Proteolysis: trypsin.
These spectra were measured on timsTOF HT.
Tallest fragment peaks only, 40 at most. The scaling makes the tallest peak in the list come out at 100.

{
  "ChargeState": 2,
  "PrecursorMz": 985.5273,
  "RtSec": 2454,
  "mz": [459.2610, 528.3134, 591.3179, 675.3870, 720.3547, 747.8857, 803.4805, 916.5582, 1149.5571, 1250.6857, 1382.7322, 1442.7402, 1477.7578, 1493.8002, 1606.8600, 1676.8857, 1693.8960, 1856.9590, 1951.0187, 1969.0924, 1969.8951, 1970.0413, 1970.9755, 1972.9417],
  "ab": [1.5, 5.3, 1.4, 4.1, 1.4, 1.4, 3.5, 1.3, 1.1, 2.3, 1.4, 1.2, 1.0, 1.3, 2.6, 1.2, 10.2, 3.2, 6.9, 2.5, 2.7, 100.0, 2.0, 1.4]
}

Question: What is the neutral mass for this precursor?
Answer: With 1.00728 as the proton mass, (m/z − 1.00728) × 2 = 1969.040 Da.

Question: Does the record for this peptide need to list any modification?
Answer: None to report.

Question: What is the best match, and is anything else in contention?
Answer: {"IYSINEGNYIKFPQGVK": "99%"}

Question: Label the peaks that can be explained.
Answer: parent 1970.04; y15 1693.90; y5 528.31; y6 675.39; y7 803.48; y16 1856.96; y14 1606.86; y11 1250.69; b4-H2O 459.26; b6 720.35; b5 591.32; y13 1493.80; y8 916.56; y15-NH3 1676.89; b12 1442.74; b10-H2O 1149.56

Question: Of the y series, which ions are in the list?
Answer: y5, y6, y7, y8, y11, y13, y14, y15 and y16.